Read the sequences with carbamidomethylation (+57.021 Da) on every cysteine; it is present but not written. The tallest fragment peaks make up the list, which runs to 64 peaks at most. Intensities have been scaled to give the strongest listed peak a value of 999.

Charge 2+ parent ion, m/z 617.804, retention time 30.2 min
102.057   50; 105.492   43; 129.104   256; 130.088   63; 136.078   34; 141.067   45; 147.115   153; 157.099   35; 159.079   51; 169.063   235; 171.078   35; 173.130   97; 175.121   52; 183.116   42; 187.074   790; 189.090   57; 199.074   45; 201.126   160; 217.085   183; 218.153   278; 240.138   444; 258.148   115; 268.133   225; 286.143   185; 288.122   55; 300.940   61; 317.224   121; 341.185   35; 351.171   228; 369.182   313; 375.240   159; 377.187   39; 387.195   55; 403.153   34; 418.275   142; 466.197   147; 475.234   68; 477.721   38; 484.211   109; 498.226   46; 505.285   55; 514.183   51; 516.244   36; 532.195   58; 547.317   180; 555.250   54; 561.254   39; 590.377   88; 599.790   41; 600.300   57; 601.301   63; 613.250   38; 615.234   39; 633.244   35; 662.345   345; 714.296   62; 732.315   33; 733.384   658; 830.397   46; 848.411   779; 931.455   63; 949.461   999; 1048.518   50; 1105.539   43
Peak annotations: 949.461 [y9], 187.074 [b2], 848.411 [y8], 733.384 [y7], 662.345 [y6], 369.182 [b4-18], 218.153 [y2], 129.104 [y1-18], 169.063 [b2-18], 268.133 [b3-18], 286.143 [b3], 217.085 [internal-TD], 547.317 [y5], 201.126 [y2-17], 147.115 [y1], 418.275 [y4], 317.224 [y3], 258.148 [a3], 484.211 [b5-18], 475.234 [y9^2+], 130.088 [y1-17], 931.455 [y9-18], 189.090 [internal-TD-28], 387.195 [b4], 288.122 [internal-TDA], 555.250 [b6-18], 159.079 [a2], 102.057 [a1], 830.397 [y8-18], 199.074 [internal-TD-18], 157.099 [internal-GV], 403.153 [internal-TDAD]
Candidate sequences:
#1 EGVTDADETVAK, probability 0.99
Chemical formula: C50H83N13O23 | Monoisotopic mass: 1233.5725 Da | Bond coverage: 10 of 11 | Residues the ladder does not order: E1-G2

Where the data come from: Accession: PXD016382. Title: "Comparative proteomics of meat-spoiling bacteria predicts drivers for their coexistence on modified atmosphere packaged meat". Sample details: material: bacterial cells; medium: meat simulation medium; time: exponential growth phase. The digestion used trypsin. Run on Q Exactive HF-X, fragmented with HCD.